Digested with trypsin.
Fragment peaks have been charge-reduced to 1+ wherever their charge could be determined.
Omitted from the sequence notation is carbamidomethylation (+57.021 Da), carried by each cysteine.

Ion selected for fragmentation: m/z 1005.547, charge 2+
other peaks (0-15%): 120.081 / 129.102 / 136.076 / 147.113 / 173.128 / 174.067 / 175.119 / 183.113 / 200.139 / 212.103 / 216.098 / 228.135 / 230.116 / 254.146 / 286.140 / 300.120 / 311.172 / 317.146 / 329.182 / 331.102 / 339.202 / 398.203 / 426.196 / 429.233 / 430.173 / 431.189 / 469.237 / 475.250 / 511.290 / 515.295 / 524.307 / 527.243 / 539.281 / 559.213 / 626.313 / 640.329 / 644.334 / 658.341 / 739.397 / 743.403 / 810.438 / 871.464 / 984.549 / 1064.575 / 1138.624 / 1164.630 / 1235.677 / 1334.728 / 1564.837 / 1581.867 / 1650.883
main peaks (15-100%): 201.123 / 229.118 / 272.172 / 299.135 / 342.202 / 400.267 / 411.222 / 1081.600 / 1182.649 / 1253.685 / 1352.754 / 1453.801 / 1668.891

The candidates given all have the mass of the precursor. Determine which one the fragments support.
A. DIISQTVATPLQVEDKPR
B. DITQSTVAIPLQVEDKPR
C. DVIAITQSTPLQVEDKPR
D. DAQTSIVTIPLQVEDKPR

Answer: A

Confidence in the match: secure
Assigned peaks: y1 175.119 | y2 272.172 | y3 400.267 | y4 515.295 | y5 644.334 | y6 743.403 | y7 871.464 | y8 984.549 | y9 1081.600 | y10 1182.649 | y11 1253.685 | y12 1352.754 | y13 1453.801 | y14 1581.867 | y15 1668.891 | b2 229.118 | b3 342.202 | b4 429.233 | b6 658.341 | y9-NH3 1064.575 | y10-H2O 1164.630 | y11-H2O 1235.677 | y14-NH3 1564.837 | y15-H2O 1650.883 | b4-H2O 411.222 | b5-H2O 539.281 | b6-H2O 640.329 | b7-H2O 739.397 | b8-H2O 810.438 | a2 201.123 | QV-CO internal 200.139 | SQ internal 216.098 | QV internal 228.135 | SQT-H2O internal 299.135 | ISQ-H2O internal 311.172 | SQT internal 317.146 | ISQ internal 329.182 | PLQ internal 339.202